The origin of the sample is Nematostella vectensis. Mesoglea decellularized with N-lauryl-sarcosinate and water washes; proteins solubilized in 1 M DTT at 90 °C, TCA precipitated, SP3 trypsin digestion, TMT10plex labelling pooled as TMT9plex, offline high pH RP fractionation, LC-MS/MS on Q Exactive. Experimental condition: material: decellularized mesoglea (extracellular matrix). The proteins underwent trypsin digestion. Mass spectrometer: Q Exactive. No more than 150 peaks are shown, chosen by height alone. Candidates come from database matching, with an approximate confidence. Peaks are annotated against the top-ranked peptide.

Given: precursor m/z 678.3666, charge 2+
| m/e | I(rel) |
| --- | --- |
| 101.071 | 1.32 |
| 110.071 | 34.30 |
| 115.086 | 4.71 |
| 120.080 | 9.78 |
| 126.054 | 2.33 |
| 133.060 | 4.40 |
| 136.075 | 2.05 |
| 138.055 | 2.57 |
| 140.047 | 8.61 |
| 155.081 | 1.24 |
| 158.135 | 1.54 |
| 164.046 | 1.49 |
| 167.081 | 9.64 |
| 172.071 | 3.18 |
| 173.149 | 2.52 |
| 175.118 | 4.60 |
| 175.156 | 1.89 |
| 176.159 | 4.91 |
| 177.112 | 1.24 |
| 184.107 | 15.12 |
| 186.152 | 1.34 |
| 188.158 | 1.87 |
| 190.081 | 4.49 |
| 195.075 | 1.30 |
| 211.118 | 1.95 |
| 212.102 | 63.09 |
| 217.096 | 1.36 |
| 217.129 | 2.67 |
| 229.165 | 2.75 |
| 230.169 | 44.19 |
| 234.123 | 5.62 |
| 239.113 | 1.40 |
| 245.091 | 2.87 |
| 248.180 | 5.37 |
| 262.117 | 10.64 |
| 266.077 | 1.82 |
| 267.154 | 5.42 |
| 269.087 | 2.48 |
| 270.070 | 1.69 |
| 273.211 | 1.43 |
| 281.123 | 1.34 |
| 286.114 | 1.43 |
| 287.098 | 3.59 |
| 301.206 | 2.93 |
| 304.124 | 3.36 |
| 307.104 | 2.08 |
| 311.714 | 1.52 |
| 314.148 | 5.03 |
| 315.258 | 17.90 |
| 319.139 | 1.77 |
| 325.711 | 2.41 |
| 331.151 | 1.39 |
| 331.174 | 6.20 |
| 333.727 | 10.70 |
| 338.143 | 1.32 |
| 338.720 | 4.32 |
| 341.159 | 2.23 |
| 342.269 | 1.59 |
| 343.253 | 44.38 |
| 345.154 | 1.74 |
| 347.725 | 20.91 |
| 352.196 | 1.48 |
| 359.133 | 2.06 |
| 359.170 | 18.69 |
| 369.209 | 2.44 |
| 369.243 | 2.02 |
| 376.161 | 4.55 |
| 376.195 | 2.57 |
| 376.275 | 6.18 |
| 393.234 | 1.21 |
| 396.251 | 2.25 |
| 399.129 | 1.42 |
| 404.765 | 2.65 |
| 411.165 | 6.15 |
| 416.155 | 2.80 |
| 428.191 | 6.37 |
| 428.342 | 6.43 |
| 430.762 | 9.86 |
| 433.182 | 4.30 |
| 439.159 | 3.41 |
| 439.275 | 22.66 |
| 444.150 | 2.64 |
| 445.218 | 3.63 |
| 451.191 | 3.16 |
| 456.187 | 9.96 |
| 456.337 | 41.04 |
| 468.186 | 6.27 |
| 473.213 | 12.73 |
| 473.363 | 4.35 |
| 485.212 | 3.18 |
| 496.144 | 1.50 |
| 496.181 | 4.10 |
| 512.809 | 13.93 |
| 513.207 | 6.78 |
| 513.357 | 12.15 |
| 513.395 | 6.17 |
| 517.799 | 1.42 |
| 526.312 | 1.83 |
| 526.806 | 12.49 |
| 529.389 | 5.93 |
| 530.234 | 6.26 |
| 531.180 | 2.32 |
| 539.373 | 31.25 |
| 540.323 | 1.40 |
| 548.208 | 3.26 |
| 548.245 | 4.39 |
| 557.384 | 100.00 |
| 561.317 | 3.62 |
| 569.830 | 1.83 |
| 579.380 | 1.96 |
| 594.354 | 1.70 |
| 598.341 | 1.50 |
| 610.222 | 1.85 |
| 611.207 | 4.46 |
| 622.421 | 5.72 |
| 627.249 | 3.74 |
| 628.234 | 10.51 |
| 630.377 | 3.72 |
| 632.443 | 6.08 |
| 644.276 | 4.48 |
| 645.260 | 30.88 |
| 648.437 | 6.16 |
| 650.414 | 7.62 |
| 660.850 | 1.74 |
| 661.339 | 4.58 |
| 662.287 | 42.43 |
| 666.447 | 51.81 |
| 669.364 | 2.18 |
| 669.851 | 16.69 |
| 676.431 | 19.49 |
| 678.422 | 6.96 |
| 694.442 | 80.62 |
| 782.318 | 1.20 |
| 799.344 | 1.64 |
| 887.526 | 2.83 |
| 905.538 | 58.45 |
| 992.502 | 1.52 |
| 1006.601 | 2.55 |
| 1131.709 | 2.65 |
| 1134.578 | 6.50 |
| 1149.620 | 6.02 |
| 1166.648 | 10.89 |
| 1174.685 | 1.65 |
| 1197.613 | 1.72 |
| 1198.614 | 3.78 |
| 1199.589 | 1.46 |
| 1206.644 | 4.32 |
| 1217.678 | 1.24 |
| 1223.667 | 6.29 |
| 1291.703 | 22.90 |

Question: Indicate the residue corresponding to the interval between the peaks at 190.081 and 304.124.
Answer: The gap equals 114.043 and corresponds to asparagine (N), which has a residue mass of 114.043.

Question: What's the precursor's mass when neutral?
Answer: By the relation M = (m/z − 1.00728) × 2, M is 1354.719 Da.

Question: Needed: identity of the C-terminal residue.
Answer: That is asparagine (N).

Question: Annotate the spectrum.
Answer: 133.060 y1 +N, 190.081 y2 +G, 304.124 y3 +N, 451.191 y4 +F, 662.287 y6 +PN, 799.344 y7 +H, 343.253 b1 +(tmt)-I, 456.337 b2 +I, 557.384 b3 +T, 694.442 b4 +H, 396.251 b5++ +P, 905.538 b6 +N, 526.806 b7++ +F, 1166.648 b8 +N, 1223.667 b9 +G, 172.071 y2-H2O, 286.114 y3-H2O, 287.098 y3-NH3, 433.182 y4-H2O, 548.208 y5-NH3, 645.260 y6-NH3, 782.318 y7-NH3, 539.373 b3-H2O, 676.431 b4-H2O, 887.526 b6-H2O, 517.799 b7-H2O++, 1149.620 b8-NH3, 1206.644 b9-NH3, 315.258 a1, 428.342 a2, 529.389 a3, 666.447 a4, 669.364 precursor-H2O++, 669.851 precursor-NH3++, 184.107 int(PN-CO), 211.118 int(TH-CO), 212.102 int(PN), 234.123 int(NF-CO), 239.113 int(TH), 262.117 int(NF), 319.139 int(FNG), 352.196 int(ITH), 359.170 int(PNF), 376.161 int(NFN), 473.213 int(PNFN), 530.234 int(PNFNG), 110.071 imm(H), 120.080 imm(F), 230.169 intact tag

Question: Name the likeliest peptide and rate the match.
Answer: (tmt)-IITHPNFNGN (secure)

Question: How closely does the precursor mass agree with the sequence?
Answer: Since the calculated m/z is 678.3671, the error works out to -0.7 ppm.

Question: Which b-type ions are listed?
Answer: b1, b2, b3, b4, b5, b6, b7, b8 and b9.

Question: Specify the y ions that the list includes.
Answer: y1, y2, y3, y4, y6 and y7.

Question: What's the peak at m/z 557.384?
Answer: m/z 557.384 is b3: the first 3 residues (IIT), charge 1+.